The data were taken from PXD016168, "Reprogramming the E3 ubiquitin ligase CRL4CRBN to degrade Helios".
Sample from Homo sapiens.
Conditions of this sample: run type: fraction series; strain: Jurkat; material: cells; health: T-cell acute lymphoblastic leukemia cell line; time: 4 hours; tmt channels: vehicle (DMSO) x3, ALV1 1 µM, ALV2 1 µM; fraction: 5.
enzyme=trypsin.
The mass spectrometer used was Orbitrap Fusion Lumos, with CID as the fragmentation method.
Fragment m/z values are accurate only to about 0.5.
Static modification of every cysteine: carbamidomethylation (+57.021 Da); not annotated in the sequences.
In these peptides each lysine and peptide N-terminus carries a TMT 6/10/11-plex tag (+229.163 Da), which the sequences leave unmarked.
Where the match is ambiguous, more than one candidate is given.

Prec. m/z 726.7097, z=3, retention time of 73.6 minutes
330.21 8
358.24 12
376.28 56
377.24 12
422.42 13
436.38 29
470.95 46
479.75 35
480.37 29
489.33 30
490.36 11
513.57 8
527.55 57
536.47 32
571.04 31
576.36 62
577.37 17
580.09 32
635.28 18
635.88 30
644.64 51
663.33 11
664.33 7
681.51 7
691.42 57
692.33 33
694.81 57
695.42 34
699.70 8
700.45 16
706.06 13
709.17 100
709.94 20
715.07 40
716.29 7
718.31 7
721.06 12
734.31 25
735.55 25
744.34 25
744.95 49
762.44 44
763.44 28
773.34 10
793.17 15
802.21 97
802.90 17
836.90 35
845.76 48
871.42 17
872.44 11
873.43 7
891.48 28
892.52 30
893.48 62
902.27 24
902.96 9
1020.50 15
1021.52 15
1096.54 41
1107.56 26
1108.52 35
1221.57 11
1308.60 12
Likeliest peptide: TSMNAHSLSEEADSLK (prob. 99%)
Formula: C85[13C]8H154N22[15N]2O33S; Error: +1.5 ppm; Explained intensity: 56%; Bond coverage: 12 of 15; Taxon: Homo sapiens; Neutral mass: 2177.107 Da; Residues the ladder does not order: T1-N4
Marked peaks:
709.17	b11^2+
802.21	b13^2+
576.36	y3
691.42	y4
376.28	y1
644.64	b10^2+
845.76	b14^2+
762.44	y5
479.75	b7^2+
692.33	y4 iso1
536.47	b8^2+
580.09	b9^2+
489.33	y2
436.38	b6^2+
891.48	y6
763.44	y5 iso1
1107.56	y8
734.31	b5
744.34	b12^2+ or y5-H2O
902.27	b15^2+
635.28	a4 or b10-H2O^2+
577.37	y3 iso1
871.42	b6
1020.50	y7
358.24	y1-H2O
377.24	y1 iso1
721.06	p-H2O^3+
663.33	b4
872.44	b6 iso1
490.36	y2 iso1
699.70	b11-H2O^2+